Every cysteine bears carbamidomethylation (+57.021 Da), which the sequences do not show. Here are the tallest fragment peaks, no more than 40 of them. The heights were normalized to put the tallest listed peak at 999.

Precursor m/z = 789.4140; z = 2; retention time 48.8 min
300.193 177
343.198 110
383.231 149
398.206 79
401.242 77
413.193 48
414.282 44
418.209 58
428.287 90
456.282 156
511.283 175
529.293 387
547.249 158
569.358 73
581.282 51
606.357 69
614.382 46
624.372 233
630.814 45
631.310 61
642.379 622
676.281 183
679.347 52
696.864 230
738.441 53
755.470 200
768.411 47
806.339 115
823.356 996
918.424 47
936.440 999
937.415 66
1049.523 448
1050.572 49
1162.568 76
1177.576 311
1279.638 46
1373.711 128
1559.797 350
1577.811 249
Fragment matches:
- 418.209: y3 +ENR
- 547.249: y4 +E
- 676.281: y5 +E
- 823.356: y6 +F
- 936.440: y7 +I
- 1049.523: y8 +I
- 1177.576: y9 +Q
- 300.193: b3 +SVL
- 401.242: b4 +T
- 529.293: b5 +Q
- 642.379: b6 +I
- 755.470: b7 +I
- 806.339: y6-NH3
- 918.424: y7-H2O
- 630.814: y10-H2O 2+
- 631.310: y10-NH3 2+
- 1373.711: y11-H2O
- 383.231: b4-H2O
- 511.283: b5-H2O
- 624.372: b6-H2O
- 738.441: b7-NH3
- 614.382: a6
- 1577.811: precursor
- 343.198: int. LTQ
- 456.282: int. LTQI
Proposed sequence: SVLTQIIFEEENR
Estimated confidence: 99%
Elemental formula: C69H112N18O24 | Precursor error: +2.4 ppm | Explained intensity: 82% | From protein: Methyl-accepting chemotaxis protein (CCNA_00543, A0A0H3C4X3) | Protein positions: 70-82 | Taxon: Caulobacter vibrioides

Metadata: Source organism: Caulobacter vibrioides NA1000. The sample: strain: NA1000; medium: PYE. Protease for the digest: trypsin. Acquisition instrument: timsTOF Pro.